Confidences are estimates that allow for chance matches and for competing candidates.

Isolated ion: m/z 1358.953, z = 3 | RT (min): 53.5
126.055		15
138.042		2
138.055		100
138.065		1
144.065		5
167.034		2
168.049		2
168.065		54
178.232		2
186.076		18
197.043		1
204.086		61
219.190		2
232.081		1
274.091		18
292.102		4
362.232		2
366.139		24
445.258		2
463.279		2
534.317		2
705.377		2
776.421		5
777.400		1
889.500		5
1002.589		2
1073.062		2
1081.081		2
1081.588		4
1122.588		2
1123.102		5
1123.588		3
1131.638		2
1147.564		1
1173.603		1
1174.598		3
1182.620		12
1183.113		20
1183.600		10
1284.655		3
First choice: [iTRAQ8plex]-GTAGNALIEGASQLVGEN[Glycan:HexNAc4Hex5NeuAc1]R (0.90)
Backbone bonds with an ion: 8 of 18
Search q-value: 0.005
Species: Bos taurus
Interpreted peaks:
| m/z | ion |
|---|---|
| 362.23 | b1 |
| 463.28 | b2 |
| 534.32 | b3 |
| 705.38 | b5 |
| 776.42 | b6 |
| 889.50 | b7 |
| 1002.59 | b8 |
| 1131.64 | b9 |
| 777.40 | y15-NH3²⁺ |
| 138.06 | HexNAc fragment oxonium |
| 144.07 | HexNAc fragment oxonium |
| 168.07 | HexNAc-2H2O oxonium |
| 186.08 | HexNAc-H2O oxonium |
| 204.09 | HexNAc oxonium |
| 274.09 | NeuAc-H2O oxonium |
| 292.10 | NeuAc oxonium |
| 366.14 | HexHexNAc oxonium |
| 1081.08 | Y0²⁺ |
| 1182.62 | Y1²⁺ |
| 1081.59 | Y0²⁺ isotope |
| 1183.11 | Y1²⁺ isotope |

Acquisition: The specimen is from Bos taurus. Sample conditions: material: serum; extract: abundant protein depletion (ProteoMiner), tryptic peptides. Enzyme: trypsin. MS instrument: LTQ Orbitrap | fragmentation: HCD.